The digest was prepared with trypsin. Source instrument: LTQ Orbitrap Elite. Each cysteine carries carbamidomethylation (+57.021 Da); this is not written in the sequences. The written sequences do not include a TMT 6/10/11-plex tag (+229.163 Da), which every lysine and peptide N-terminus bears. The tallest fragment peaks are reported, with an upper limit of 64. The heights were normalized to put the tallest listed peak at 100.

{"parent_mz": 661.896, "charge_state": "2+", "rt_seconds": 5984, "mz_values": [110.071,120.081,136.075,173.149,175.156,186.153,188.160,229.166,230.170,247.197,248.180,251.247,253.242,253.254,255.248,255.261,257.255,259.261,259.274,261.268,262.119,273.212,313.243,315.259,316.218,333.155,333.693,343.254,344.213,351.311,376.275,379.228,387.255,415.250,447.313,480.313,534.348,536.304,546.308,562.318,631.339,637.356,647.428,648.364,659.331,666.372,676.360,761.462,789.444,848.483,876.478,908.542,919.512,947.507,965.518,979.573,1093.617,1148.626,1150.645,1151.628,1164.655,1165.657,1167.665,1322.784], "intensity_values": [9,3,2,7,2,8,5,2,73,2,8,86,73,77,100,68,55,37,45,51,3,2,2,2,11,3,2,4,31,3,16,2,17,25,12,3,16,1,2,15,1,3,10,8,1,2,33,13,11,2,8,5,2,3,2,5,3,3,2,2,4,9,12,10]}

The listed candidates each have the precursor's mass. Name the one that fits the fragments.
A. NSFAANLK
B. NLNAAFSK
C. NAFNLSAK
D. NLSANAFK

C: NAFNLSAK. Ion types: b and y; matched: 4 for A, 4 for B, 13 for C and 4 for D.

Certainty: high
What each peak is:
230.170	intact tag
676.360	b4
344.213	b1
415.250	b2
387.255	a2
376.275	y1
534.348	y3
562.318	b3
447.313	y2
316.218	a1
789.444	b5
647.428	y4
1322.784	precursor
648.364	a4
876.478	b6
908.542	y6
979.573	y7
120.081	imm. F
333.155	internal-AFN
947.507	b7
848.483	a6
659.331	b4-NH3